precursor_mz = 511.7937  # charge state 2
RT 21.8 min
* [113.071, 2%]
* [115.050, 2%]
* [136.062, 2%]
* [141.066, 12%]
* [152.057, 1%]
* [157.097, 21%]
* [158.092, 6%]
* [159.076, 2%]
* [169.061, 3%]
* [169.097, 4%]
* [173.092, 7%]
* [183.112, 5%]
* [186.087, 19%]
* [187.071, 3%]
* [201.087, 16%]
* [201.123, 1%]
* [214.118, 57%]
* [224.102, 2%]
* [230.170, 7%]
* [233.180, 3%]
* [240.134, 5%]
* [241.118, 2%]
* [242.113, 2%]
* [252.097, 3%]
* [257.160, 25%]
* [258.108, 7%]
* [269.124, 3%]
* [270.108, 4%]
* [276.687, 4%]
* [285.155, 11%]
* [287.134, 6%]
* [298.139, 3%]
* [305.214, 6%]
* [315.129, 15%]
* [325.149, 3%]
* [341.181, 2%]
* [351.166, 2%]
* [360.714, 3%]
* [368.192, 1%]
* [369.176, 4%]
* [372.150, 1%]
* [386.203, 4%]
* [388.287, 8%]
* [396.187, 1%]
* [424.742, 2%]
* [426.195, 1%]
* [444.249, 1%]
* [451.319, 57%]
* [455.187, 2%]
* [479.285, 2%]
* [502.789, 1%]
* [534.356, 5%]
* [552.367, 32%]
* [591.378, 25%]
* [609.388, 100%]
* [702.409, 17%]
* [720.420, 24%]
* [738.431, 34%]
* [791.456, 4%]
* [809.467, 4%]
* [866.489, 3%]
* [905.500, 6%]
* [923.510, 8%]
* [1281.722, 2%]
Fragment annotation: int. GG = 115.050, int. GT-H2O = 141.066, b2 = 157.097, int. GT = 159.076, int. EG-H2O = 169.061, int. AE-CO = 173.092, int. GGA = 186.087, int. EG = 187.071, int. AE = 201.087, b3 = 214.118, a4 = 257.160, int. GAE = 258.108, b4 = 285.155, cleaved tag = 305.214, int. GGAE = 315.129, y4-H2O++ = 360.714, b5-H2O = 396.187, y6-H2O++ = 424.742, y1 = 451.319, precursor-H2O++ = 502.789, y2-H2O = 534.356, y2 = 552.367, y3-H2O = 591.378, y3 = 609.388, y4-H2O = 720.420, y4 = 738.431, y5-H2O = 791.456, y5 = 809.467, y6 = 866.489, y7-H2O = 905.500, y7 = 923.510
Putative IDs:
- VGGAEGTK[+304.2071] (prob. 99%)
Modified residues: a TMTpro tag on K8
Formula: C37[13C]7H76N10[15N]2O15
Intensity explained: 82%
Observed mass: 1021.573 Da

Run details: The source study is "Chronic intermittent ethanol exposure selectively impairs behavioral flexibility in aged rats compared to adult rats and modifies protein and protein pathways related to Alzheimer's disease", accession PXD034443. Sample organism: Rattus norvegicus. Sample conditions: material: hippocampus; time: aged (70 weeks old at start); extract: phosphopeptide enrichment; tmt mix: ethanol gavage and water gavage rats; fraction: 4. The peptides result from digestion with trypsin. Acquisition instrument: Q Exactive HF.